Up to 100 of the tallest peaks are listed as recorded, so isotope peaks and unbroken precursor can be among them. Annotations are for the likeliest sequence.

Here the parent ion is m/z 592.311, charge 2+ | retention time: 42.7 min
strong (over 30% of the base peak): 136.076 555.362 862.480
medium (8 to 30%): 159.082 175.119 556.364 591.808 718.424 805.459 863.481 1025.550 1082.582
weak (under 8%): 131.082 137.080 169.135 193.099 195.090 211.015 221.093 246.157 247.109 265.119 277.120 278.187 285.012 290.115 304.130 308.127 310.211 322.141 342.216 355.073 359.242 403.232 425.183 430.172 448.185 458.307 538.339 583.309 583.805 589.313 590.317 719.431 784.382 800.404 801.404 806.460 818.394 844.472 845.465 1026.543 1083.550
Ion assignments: 175.119 = y1, 246.157 = y2, 359.242 = y3, 458.307 = y4, 555.362 = y5, 278.187 = y5 2+, 718.424 = y6, 805.459 = y7, 403.232 = y7 2+, 862.480 = y8, 1025.550 = y9, 322.141 = b3, 342.216 = y3-NH3, 538.339 = y5-NH3, 844.472 = y8-H2O, 845.465 = y8-NH3, 304.130 = b3-H2O, 448.185 = b5-H2O, 131.082 = a2, 583.309 = parent-H2O 2+, 193.099 = GY-CO internal, 221.093 = GY internal, 290.115 = YGS-H2O internal, 308.127 = YGS internal, 310.211 = PVL internal, 136.076 = imm(Y), 137.080 = imm(Y) iso1, 556.364 = y5 iso1, 719.431 = y6 iso1, 806.460 = y7 iso1, 863.481 = y8 iso1
Best match: TGYGSYPVLAR
Estimated probability: 0.99
Also possible: -
PTMs: none
Elemental formula: C54H82N14O16
Theoretical neutral mass: 1182.6033 Da
Explained intensity: 85%
Protein match: Ancillary SecYEG translocon subunit (BruAb1_0400, Q57EY7)
Position in protein: 87-97
Measured neutral mass: 1182.607 Da

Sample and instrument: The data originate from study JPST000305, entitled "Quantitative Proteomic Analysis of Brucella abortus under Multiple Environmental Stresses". Sample species: Brucella abortus. Experimental condition: strain: 104-M; material: cells. Digestion of the proteins employed trypsin. Instrument for these spectra: Q Exactive.